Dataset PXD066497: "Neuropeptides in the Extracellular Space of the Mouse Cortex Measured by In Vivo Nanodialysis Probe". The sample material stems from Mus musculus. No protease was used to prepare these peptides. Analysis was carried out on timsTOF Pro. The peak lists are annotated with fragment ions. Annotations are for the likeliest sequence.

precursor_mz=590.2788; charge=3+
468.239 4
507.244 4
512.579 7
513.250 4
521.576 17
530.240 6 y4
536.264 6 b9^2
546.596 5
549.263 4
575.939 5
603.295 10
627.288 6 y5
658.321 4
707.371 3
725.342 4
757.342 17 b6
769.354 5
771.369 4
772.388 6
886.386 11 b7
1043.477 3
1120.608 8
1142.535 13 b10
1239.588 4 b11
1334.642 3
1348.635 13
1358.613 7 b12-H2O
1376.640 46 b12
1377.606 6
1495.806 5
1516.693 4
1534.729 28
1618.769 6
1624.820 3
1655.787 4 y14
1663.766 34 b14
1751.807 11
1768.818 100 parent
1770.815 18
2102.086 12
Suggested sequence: [Acetyl]-ADERKDEGKAPHWTS
ID confidence: very strong, 99%
Close rivals: -
Modifications: acetylation on the N-terminus | Formula: C75H113N23O27 | Intensity explained: 55% | Organism: Mus musculus | Precursor neutral mass: 1767.815 Da | Order taken from the database: D2-D6, G8-K9, W13-T14